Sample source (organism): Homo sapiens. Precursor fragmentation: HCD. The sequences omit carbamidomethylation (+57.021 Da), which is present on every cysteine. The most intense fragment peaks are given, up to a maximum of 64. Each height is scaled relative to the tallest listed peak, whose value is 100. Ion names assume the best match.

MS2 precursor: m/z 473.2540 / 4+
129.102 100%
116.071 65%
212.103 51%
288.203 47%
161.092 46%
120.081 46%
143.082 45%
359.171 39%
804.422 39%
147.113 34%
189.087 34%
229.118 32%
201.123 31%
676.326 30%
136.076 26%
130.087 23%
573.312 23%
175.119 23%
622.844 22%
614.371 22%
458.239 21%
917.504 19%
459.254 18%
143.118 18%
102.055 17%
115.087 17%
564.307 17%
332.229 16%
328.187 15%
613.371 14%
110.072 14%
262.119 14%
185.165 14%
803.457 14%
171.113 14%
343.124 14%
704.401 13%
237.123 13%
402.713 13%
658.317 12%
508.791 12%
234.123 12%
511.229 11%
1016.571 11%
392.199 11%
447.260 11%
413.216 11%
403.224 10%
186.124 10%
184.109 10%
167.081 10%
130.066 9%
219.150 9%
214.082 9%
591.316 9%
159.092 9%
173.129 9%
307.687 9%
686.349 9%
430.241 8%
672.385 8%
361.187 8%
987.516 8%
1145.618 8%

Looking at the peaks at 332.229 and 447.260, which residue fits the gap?
The distance between the peaks is 115.031, which fits the residue mass of aspartate (D), 115.027.

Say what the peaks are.
ion	m/z
y1 +K	147.113
y3 +GK	332.229
y4 +D	447.260
y6 +ND	676.326
y7 +K	804.422
y7++	402.713
y8 +I	917.504
y8++	459.254
y9 +V	1016.571
y9++	508.791
y10 +E	1145.618
y10++	573.312
y11++ +V	622.844
y12++ +V	672.385
b2 +ST	189.087
y1-H2O	129.102
y1-NH3	130.087
y6-H2O	658.317
y10-H2O++	564.307
a2	161.092
VVE internal	328.187
PNF internal	359.171
NFV internal	361.187
PNFV internal	458.239
PNFVVE internal	686.349
imm E	102.055
imm F	120.081

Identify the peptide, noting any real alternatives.
#1 STPNFVVEVIKNDDGKK	99%

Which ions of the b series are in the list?
b2.

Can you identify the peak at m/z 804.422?
Identity of m/z 804.422: y7 - the last 7 residues (KNDDGKK), charge 1+.

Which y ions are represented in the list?
y1, y3, y4, y6, y7, y8, y9, y10, y11 and y12.